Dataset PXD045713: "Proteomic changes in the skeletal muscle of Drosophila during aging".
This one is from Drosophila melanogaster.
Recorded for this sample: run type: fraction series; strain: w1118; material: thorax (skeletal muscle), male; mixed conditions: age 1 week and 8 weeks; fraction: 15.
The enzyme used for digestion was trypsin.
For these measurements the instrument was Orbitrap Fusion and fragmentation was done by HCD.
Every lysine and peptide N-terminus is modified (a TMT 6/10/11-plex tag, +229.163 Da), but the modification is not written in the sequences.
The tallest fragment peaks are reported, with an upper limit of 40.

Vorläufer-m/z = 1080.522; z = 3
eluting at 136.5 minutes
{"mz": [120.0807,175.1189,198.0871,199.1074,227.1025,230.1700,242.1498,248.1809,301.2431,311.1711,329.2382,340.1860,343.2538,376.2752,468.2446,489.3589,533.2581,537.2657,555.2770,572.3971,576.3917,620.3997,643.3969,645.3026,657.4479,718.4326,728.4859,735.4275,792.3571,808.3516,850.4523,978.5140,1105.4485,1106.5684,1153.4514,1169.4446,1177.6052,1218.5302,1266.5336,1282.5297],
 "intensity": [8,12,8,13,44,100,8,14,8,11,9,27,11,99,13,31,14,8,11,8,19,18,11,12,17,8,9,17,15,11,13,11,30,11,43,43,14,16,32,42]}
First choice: MGDMQM(+15.99)DDLPELQSILAQQDDMIK (prob. 0.70) / MGDM(+15.99)QMDDLPELQSILAQQDDMIK (prob. 0.20)
These differ only in where the modification sits.
Observed mass: 3238.544 Da
Peak labels (top candidate):
376.2752,y_1
489.3589,y_2
620.3997,y_3
735.4275,y_4
850.4523,y_5
978.5140,y_6
1106.5684,y_7
1177.6052,y_8
533.2581,b_3
792.3571,b_5
1169.4446,b_8
1282.5297,b_9
1105.4485,b_8-CH4SO
1218.5302,b_9-CH4SO
340.1860,internal-LPE
468.2446,internal-PELQ
555.2770,internal-PELQS
230.1700,cleaved tag